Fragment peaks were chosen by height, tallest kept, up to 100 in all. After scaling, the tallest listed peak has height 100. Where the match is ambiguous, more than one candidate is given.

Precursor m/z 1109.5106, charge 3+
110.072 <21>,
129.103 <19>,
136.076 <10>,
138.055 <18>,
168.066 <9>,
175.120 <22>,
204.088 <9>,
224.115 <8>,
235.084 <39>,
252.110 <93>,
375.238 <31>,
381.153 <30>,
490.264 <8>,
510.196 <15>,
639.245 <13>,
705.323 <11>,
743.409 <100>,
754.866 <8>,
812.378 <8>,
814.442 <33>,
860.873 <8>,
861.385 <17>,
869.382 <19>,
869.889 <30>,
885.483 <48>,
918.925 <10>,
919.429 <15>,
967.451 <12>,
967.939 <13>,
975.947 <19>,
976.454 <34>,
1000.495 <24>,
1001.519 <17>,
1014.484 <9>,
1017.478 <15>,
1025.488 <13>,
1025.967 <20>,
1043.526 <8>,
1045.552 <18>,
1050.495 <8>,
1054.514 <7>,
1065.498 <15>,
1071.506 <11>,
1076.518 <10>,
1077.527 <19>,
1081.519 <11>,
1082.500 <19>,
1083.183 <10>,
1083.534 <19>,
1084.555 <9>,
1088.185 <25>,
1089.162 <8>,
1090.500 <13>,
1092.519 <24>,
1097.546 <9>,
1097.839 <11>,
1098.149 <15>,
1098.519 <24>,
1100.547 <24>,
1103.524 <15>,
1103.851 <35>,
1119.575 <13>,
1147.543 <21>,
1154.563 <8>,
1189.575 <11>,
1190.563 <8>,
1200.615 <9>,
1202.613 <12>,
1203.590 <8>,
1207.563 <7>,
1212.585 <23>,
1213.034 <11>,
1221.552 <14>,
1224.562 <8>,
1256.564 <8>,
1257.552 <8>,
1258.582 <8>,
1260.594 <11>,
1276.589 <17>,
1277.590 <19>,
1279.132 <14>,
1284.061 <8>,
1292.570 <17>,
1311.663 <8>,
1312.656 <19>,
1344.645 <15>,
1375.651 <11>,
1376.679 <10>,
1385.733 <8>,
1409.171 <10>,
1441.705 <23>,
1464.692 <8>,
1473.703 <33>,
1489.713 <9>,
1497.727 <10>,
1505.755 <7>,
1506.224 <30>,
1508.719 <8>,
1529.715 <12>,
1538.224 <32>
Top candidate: NHEEEMNALRGQVGGDVN[+0.9840]VEM[+15.9949]DAAPGVDLSR 0.70 / another sequence or form 0.30
What each peak is:
mz,ion
110.072,immonium H
175.120,y1
224.115,a2
235.084,b2-NH3
252.110,b2
375.238,y3
381.153,b3
490.264,y4
510.196,b4
639.245,b5
705.323,b12++
743.409,y7
814.442,y8
860.873,b16-NH3++
869.382,b16++
869.889,b16++ M+1
885.483,y9
918.925,b17++
919.429,b17++ M+1
1000.495,y10
1014.484,y20-H2O++
1025.967,b19++
1088.185,parent-CH4SO+++
1090.500,b20++
1103.851,parent-NH3+++
1147.543,y11
1212.585,y12-CH4SO
1224.562,b10
1258.582,y12-H2O
1276.589,y12
1277.590,y12 M+1
1279.132,y25++
1284.061,b24-NH3++
1292.570,b24++
1311.663,y13-CH4SO
1344.645,y26++
1375.651,y13
1409.171,y27++
1464.692,y28-H2O++
1473.703,y28++
1508.719,b13
1529.715,y29-NH3++
1538.224,y29++

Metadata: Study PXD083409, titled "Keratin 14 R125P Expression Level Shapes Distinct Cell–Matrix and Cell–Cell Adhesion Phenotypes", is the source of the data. Taxon: Homo sapiens. The study asks how the expression level of the dominant keratin 14 R125P mutation, which causes epidermolysis bullosa simplex, reshapes the adhesome and matrisome. Integrin adhesion complexes were isolated from isogenic human keratinocyte lines expressing defined ratios of wild-type and mutant K14 and quantified by label-free spectral-count proteomics. Sample details: material: integrin adhesion complexes from keratinocytes; time: 72 h culture; extract: DTBP-crosslinked integrin adhesion complex isolation, in-gel trypsin digestion. Enzyme used for proteolysis: trypsin. These spectra were measured on Q Exactive HF.